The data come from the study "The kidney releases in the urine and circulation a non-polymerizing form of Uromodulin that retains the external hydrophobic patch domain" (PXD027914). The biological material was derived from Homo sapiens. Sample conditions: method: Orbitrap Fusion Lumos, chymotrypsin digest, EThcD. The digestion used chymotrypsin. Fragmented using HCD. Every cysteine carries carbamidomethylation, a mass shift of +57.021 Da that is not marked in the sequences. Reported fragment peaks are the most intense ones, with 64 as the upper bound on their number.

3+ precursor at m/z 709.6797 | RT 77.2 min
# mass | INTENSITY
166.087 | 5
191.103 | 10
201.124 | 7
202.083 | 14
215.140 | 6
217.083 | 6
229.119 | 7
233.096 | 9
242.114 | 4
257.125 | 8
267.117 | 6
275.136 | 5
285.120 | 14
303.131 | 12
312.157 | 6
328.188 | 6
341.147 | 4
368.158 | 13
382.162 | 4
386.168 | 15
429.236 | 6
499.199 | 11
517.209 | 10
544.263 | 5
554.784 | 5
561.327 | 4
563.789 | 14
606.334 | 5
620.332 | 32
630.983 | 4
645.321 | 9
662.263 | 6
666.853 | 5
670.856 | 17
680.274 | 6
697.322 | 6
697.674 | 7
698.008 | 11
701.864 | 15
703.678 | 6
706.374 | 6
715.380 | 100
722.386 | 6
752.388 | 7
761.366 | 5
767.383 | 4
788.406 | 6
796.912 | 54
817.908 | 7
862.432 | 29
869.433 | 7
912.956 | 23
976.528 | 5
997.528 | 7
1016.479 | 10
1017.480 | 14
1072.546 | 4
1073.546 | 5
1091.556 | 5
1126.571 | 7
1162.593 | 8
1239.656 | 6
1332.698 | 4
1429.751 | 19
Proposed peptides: {"SGGTTMYPGIADRMQKEITA": "99%"}
Monoisotopic mass: 2126.0136 Da
Precursor error: +1.7 ppm
Matched intensity: 54%
Bond coverage: 11 of 19
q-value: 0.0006
Specificity: one end was not made by the enzyme
Explained peaks: 715.380 = y13^2 | 796.912 = y14^2 | 862.432 = y15^2 | 912.956 = y16^2 | 1429.751 = y13 | 386.168 = b5-H2O | 202.083 = b3 | 285.120 = b4-H2O | 303.131 = b4 | 517.209 = b6-H2O | 191.103 = y2 | 233.096 = int TM | 1162.593 = y10 | 680.274 = b7-H2O | 706.374 = y13-H2O^2 | 703.678 = p-H2O^3 | 215.140 = int IT | 1073.546 = y9-H2O | 1091.556 = y9 | 666.853 = y12^2 | 275.136 = a4 | 976.528 = y8 | 561.327 = y5 | 1332.698 = y12